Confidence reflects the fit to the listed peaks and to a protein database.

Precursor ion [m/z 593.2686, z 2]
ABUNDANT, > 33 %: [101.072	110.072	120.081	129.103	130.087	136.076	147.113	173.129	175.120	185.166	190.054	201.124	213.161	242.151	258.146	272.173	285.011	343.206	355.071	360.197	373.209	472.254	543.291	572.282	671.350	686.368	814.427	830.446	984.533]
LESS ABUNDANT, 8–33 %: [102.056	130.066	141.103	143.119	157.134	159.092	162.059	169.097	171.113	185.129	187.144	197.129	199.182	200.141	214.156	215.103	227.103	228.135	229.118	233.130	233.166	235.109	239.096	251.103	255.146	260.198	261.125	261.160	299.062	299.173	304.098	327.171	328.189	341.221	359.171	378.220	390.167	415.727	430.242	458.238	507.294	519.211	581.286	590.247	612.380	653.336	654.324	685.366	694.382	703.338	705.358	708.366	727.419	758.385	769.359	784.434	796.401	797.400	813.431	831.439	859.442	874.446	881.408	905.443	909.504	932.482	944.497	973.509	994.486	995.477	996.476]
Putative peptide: (+42.01)-M(+15.99)NIM(+15.99)DFNVK - strong
Modifications: acetylation on the N-terminus, oxidation on M1 and oxidation on M4
Elemental formula: C50H80N12O17S2
Calculated monoisotopic mass: 1184.5206 Da
Precursor mass error: +1.7 ppm
Protein match: Endophilin-B1 (SH3GLB1, Q9Y371)
Position in protein: 1-9
Species: Homo sapiens
Neutral mass: 1184.523 Da
Peaks accounted for: {"y1": 147.113, "y4": 507.294, "y6": 769.359, "b1": 190.054, "b2": 304.098, "y1-H2O": 129.103, "y1-NH3": 130.087, "y6-CH4SO": 705.358, "y8-CH4SO": 932.482, "a1": 162.059, "Imm-F": 120.081}
Likely interfering peptide: YKPYEEALLQAEAPR [z=3] - y1 175.120, y2 272.173, y4 472.254, y5 543.291, y6 671.350, y7 784.434, b7 881.408, b8 994.486

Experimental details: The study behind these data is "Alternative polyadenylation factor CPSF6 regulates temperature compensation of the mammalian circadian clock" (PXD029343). Sample origin: Homo sapiens. Conditions of this sample: strain: U-2 OS; material: cells. Digestion protease: trypsin. Instrument used: Q Exactive HF. Fragmentation used: HCD.